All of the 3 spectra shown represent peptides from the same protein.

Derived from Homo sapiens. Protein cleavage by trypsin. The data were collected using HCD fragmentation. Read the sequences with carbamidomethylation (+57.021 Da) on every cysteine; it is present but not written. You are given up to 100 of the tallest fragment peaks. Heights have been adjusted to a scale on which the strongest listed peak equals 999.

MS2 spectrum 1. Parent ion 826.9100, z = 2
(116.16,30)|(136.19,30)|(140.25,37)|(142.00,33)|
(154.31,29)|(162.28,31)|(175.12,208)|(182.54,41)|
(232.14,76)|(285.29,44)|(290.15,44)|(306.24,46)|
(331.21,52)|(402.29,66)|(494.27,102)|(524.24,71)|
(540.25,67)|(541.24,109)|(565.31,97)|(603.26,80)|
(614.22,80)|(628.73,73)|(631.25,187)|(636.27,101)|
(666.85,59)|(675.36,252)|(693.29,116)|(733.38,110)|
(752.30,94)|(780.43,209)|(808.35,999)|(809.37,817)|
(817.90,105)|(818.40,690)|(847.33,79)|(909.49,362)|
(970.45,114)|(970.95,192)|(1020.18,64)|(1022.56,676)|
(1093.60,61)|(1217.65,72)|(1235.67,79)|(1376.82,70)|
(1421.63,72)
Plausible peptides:
- MGDNNVIESKAYVGR - 99%
Peak identities:
y1	175.12
y2	232.14
y3	331.21
y4	494.27
y5	565.31
y7	780.43
y8	909.49
y9	1022.56
y11	1235.67
y12^2	675.36
b6	631.25
y11-H2O	1217.65
y12-NH3^2	666.85
b6-NH3	614.22
a6	603.26
precursor-H2O^2	817.90
precursor-NH3^2	818.40

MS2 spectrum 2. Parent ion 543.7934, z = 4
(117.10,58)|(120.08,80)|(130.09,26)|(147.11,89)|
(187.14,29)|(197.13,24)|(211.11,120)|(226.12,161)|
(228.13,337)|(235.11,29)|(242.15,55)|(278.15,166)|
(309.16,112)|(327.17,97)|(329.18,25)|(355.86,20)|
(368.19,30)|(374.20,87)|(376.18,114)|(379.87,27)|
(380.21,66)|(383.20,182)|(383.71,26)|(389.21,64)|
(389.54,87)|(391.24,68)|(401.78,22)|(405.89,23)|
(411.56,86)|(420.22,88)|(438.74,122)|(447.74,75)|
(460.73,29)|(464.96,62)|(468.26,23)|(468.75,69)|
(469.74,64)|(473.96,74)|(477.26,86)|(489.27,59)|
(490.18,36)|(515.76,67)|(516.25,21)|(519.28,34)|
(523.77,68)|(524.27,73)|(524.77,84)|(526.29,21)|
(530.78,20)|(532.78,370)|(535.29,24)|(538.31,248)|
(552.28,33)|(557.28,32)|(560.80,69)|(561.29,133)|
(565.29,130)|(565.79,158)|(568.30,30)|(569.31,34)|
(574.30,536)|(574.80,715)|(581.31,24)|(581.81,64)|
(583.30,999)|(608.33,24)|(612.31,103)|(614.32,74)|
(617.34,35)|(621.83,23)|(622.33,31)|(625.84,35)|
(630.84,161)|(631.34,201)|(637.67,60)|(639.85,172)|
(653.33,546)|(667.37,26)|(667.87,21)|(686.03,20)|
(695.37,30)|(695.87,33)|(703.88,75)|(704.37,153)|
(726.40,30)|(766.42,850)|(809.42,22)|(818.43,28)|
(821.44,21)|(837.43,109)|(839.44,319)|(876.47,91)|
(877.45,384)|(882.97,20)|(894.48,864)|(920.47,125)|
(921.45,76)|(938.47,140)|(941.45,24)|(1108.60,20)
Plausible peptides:
- VQTERPQPQTLQLDFLMK - 99%
Peak identities:
y1	147.11
y2	278.15
y3	391.24
y4	538.31
y5	653.33
y5^2	327.17
y6	766.42
y6^2	383.71
y7	894.48
y7^2	447.74
y9	1108.60
b2	228.13
b3	329.18
b5	614.32
b7	839.44
b7^2	420.22
b8^2	468.75
b9^2	532.78
b10^2	583.30
b11^2	639.85
b12^2	703.88
y1-NH3	130.09
y7-H2O	876.47
y7-NH3	877.45
y7-H2O^2	438.74
b2-NH3	211.11
b9-H2O^2	523.77
b10-H2O^2	574.30
b11-H2O^2	630.84
b14-NH3^2	809.42
internal PQ	226.12
internal LQ	242.15
internal LDF	376.18
internal LDFL	489.27
internal PQPQT	552.28
Imm-F	120.08
b9-H2O^2+i	524.27
b10-H2O^2+i	574.80
b11-H2O^2+i	631.34

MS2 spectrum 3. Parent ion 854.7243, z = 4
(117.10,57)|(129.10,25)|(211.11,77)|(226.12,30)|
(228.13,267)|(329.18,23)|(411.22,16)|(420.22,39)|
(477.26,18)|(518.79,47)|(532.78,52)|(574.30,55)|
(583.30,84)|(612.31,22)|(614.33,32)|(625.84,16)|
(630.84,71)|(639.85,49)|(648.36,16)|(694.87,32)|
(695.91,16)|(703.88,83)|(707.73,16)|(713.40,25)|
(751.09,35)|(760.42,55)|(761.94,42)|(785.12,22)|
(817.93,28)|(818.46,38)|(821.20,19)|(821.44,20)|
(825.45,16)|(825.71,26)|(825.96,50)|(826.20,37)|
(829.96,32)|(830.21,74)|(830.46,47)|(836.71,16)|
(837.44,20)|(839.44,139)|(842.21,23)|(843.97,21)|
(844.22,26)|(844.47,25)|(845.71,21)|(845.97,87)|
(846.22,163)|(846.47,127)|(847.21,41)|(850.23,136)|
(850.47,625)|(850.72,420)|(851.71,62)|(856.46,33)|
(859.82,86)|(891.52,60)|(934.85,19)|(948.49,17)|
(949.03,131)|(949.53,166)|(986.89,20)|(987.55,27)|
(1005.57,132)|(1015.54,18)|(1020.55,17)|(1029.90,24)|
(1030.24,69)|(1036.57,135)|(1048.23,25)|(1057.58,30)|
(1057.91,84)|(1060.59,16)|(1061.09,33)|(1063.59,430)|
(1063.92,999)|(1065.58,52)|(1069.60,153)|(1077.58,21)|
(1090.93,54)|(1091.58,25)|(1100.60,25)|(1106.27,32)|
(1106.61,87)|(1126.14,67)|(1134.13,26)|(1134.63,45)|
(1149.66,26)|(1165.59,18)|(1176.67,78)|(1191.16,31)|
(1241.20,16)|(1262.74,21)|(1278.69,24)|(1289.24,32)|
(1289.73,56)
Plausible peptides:
- VQTERPQPQTLQLDFLMKILPNYHHLKK - 99%
Peak identities:
y8	1036.57
y8^2	518.79
y9	1149.66
y10	1262.74
y11^2	695.91
y14^2	891.52
y15^2	949.03
y16^2	1005.57
y17^2	1069.60
y17^3	713.40
y18^2	1126.14
y18^3	751.09
y19^2	1176.67
y21^2	1289.24
y21^3	859.82
y23^3	934.85
y24^3	986.89
y25^3	1029.90
y26^3	1063.59
y27^3	1106.27
y27^4	829.96
b2	228.13
b3	329.18
b5	614.33
b7	839.44
b7^2	420.22
b9^2	532.78
b10	1165.59
b10^2	583.30
b11	1278.69
b11^2	639.85
b12^2	703.88
b13^2	760.42
b14^2	817.93
b18^2	1077.58
b19^2	1134.13
y1-H2O	129.10
y17-H2O^2	1060.59
y17-NH3^2	1061.09
b2-NH3	211.11
b7-H2O	821.44
b7-H2O^2	411.22
b10-H2O^2	574.30
b11-H2O^2	630.84
b12-H2O^2	694.87
precursor-H2O^4	850.23
precursor-NH3^4	850.47
internal PQ	226.12
y27^4+i	830.21
y27^4+2i	830.46
precursor-NH3^4+i	850.72
y15^2+i	949.53
y25^3+i	1030.24
y26^3+i	1063.92
y27^3+i	1106.61
b19^2+i	1134.63

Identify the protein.
Dynactin subunit 6 (DCTN6, O00399).

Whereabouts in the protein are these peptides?
MGDNNVIESKAYVGR (101-115), VQTERPQPQTLQLDFLMK (152-169), VQTERPQPQTLQLDFLMKILPNYHHLKK (152-179).

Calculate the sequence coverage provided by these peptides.
43/190 residues (23%).